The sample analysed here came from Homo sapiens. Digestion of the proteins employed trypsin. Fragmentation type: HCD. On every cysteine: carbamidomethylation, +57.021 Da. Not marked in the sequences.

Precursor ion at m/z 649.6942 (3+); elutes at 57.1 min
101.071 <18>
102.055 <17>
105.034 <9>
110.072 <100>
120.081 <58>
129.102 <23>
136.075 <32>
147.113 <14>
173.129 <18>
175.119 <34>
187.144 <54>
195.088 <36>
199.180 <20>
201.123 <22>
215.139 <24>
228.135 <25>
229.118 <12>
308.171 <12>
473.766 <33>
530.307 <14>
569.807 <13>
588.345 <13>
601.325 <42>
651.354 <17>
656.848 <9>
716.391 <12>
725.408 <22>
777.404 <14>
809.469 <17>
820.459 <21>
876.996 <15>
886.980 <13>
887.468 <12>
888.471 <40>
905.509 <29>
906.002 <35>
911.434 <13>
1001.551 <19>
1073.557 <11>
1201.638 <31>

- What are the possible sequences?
  HGILQFLHIYHAVKDR
Est. probability: 0.99

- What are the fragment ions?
  y1: 175.119
y5: 588.345
y6: 725.408
y7: 888.471
y8: 1001.551
y9(2+): 569.807
y13(2+): 820.459
y14(2+): 876.996
y15(2+): 905.509
b2: 195.088
b3: 308.171
b7: 809.469
b8(2+): 473.766
b9(2+): 530.307
b15(2+): 886.980
Q immonium: 101.071
H immonium: 110.072
F immonium: 120.081
Y immonium: 136.075

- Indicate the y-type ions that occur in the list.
  y1, y5, y6, y7, y8, y9, y13, y14 and y15.